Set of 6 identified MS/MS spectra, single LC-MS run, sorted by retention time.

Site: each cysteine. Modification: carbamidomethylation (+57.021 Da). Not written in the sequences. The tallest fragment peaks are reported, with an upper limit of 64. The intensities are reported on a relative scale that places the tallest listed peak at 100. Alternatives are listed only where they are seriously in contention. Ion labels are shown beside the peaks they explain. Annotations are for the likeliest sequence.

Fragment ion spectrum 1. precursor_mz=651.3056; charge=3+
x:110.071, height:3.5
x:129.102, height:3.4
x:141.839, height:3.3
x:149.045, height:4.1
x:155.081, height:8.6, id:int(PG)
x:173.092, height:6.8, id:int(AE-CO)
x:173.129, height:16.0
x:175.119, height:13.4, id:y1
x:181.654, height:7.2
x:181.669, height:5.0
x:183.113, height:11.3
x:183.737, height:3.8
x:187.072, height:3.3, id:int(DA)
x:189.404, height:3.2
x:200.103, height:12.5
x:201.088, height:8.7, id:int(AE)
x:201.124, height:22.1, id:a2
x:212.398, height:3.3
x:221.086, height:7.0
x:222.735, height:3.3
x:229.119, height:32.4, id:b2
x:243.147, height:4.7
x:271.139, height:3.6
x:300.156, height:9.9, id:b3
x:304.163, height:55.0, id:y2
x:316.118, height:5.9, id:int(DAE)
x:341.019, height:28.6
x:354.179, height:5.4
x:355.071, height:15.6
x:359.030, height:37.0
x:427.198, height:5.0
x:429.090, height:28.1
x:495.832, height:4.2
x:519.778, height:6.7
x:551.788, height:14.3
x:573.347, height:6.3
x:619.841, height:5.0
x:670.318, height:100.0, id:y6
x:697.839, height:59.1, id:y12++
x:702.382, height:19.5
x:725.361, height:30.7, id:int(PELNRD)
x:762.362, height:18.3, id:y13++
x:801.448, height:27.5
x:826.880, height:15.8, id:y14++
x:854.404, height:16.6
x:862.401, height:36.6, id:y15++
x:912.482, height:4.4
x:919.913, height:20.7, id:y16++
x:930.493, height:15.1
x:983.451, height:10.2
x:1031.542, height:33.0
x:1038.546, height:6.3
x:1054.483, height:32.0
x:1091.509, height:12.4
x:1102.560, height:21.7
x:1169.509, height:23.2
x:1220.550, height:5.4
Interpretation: LDAEEPELNRDPPGDER (prob. 99%)
Modifications: none
Chemical formula: C80H126N24O33
Protein's organism: Mycobacterium tuberculosis

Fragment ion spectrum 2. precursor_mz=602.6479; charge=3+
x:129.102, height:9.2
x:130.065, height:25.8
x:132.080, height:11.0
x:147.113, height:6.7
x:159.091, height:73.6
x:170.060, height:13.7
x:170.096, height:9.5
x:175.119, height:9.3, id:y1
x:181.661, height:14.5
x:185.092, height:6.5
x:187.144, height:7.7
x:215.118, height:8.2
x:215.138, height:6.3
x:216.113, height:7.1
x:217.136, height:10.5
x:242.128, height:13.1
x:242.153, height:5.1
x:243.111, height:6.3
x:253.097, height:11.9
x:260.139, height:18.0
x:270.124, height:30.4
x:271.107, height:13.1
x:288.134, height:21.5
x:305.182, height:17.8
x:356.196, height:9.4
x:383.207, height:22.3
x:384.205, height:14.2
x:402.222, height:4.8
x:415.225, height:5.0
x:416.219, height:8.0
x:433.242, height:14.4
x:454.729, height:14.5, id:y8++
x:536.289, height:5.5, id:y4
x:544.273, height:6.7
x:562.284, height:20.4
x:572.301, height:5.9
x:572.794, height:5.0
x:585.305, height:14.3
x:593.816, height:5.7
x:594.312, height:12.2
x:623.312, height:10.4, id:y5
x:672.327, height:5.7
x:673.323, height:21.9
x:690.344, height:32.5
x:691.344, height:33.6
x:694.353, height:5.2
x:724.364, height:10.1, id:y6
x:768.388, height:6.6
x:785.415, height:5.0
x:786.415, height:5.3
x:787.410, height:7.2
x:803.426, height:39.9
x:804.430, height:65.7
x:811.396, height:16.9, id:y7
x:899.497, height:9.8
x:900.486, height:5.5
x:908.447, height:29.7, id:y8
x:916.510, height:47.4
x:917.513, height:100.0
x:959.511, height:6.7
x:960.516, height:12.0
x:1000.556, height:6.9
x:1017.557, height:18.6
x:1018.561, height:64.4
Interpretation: LDKLPETTPSTSVFDR (prob. 90%)
Modifications: none
Chemical formula: C79H128N20O28
Protein's organism: Mycobacterium tuberculosis

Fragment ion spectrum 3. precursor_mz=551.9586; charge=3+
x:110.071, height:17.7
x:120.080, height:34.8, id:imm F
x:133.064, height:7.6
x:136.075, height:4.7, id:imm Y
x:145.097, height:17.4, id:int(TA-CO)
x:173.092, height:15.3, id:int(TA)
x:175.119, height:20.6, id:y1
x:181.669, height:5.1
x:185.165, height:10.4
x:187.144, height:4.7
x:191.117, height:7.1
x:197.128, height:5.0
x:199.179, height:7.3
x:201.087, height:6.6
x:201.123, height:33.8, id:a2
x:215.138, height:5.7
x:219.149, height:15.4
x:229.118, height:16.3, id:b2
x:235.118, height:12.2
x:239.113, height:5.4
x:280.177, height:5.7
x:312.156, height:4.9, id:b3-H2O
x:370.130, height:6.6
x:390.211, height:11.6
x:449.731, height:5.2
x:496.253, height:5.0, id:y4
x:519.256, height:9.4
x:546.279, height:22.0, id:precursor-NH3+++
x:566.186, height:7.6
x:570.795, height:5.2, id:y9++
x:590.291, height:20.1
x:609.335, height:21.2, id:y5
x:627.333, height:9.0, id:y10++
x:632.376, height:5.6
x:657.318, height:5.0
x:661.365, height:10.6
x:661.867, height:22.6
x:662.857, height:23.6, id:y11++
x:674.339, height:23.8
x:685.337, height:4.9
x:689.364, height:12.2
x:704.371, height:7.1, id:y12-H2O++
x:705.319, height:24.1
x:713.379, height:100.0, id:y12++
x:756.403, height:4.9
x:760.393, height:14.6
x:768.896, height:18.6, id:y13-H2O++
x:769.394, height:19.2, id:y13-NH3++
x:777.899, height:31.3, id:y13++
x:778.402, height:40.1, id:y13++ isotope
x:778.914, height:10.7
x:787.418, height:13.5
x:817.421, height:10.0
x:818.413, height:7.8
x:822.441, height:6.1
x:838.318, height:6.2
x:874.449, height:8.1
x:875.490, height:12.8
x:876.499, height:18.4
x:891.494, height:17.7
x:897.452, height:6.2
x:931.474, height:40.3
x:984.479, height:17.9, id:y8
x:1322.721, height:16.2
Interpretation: VETALRPYDLSFSR (prob. 99%)
Modifications: none
Chemical formula: C74H116N20O23
Protein's organism: Mycobacterium tuberculosis

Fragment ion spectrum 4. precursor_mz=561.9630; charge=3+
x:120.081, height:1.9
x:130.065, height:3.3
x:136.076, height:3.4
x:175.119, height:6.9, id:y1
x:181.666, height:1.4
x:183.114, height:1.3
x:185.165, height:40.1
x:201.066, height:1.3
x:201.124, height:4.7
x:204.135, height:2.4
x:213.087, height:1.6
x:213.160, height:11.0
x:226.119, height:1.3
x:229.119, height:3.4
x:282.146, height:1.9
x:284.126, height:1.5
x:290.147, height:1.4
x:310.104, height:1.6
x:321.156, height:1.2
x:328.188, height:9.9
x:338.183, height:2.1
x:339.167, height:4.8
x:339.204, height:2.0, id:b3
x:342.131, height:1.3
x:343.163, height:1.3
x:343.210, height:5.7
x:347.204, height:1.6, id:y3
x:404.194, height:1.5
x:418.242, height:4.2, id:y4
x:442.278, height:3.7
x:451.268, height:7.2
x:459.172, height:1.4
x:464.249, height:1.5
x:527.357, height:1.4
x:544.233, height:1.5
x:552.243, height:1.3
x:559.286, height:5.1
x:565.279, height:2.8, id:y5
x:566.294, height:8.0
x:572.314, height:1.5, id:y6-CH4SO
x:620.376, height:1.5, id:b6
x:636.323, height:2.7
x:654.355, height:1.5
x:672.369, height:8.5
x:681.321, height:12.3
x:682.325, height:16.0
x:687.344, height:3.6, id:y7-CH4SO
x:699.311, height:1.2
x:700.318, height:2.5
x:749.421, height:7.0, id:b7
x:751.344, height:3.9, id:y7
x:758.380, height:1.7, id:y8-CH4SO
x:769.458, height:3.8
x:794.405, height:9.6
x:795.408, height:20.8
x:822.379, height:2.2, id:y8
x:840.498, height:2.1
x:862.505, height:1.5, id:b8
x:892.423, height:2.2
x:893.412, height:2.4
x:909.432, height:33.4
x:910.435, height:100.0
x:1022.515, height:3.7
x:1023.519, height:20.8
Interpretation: LPQIPAELADAM[Oxidation]ATAR (prob. 90%)
Modifications: oxidation on M12
Chemical formula: C72H122N20O24S
Protein's organism: Mycobacterium tuberculosis
Likely co-fragmented peptide: VLDIDDLYR (2+, m/z 561.30): b2 at 213.160; b3 at 328.188; y2 at 338.183; y3 at 451.268; y4 at 566.294; y5 at 681.321; y6 at 794.405; y7 at 909.432; y8 at 1022.515

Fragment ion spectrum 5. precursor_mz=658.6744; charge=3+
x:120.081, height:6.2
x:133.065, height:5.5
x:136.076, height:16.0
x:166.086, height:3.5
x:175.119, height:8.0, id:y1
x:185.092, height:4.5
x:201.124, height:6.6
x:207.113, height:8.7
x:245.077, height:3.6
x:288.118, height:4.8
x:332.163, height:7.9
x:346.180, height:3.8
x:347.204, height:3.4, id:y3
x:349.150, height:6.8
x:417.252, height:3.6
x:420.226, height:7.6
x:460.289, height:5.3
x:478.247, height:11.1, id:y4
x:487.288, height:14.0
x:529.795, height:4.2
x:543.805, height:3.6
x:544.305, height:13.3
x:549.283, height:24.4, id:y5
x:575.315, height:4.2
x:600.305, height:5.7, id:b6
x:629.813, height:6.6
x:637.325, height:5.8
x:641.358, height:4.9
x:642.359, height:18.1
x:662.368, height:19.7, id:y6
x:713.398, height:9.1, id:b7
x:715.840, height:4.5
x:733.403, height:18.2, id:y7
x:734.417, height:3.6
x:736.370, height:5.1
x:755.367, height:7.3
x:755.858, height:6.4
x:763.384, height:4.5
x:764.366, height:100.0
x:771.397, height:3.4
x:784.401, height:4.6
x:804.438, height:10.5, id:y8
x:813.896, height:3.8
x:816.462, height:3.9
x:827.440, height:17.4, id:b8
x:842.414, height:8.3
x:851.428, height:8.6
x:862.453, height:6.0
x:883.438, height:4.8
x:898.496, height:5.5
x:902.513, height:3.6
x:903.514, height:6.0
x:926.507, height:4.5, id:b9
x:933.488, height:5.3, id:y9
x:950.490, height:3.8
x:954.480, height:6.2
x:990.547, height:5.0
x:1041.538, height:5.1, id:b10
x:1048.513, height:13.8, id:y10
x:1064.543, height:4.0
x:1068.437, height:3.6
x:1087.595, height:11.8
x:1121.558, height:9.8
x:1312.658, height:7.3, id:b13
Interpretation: ARDGVTLNVDEAAIAMTAR (prob. 99%)
Modifications: none
Chemical formula: C81H140N26O29S
Protein's organism: Mycobacterium tuberculosis
Likely co-fragmented peptide: AGYGVPGDHGNVFEDLTAR (3+, m/z 658.98): b4 at 349.150; y4 at 460.289; y5 at 575.315; y7 at 851.428; y9 at 1064.543; y10 at 1121.558

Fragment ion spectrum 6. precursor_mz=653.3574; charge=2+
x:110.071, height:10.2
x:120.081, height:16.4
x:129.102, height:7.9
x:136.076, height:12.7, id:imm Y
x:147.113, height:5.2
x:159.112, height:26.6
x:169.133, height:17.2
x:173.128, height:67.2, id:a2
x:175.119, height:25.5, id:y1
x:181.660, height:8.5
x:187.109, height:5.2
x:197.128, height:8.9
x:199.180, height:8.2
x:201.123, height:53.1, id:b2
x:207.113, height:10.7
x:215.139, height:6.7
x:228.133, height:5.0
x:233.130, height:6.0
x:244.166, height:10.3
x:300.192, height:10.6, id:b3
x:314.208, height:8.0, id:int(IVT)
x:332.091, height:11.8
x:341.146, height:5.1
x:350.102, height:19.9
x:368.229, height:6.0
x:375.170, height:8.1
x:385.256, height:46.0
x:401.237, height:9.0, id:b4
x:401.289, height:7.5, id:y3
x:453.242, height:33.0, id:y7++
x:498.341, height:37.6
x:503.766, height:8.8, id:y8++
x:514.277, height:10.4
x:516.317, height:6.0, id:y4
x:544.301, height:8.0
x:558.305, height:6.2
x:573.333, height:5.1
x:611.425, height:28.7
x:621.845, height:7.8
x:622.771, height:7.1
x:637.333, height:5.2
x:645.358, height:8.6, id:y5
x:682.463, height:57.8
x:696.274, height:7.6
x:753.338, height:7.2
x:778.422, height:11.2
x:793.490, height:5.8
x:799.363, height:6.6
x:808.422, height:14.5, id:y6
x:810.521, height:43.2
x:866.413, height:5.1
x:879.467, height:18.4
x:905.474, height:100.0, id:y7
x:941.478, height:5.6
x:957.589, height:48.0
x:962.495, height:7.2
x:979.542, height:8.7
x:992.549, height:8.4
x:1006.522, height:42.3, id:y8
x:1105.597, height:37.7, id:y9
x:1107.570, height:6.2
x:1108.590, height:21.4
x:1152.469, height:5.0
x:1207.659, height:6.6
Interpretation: SIVTPYEDLLR (prob. 99%)
Modifications: none
Chemical formula: C59H96N14O19
Protein's organism: Mycobacterium tuberculosis
Likely co-fragmented peptide: DSM[Oxidation]FQAILPLR (2+, m/z 653.85): b3 at 350.102; y3 at 385.256; y4 at 498.341; y5 at 611.425; y6 at 682.463; y7 at 810.521; y8 at 957.589

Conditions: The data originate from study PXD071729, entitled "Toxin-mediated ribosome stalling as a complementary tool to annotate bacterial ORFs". The biological source of the sample is Mycobacterium tuberculosis H37Rv. The digest was prepared with trypsin. The measurements were made on Orbitrap Eclipse.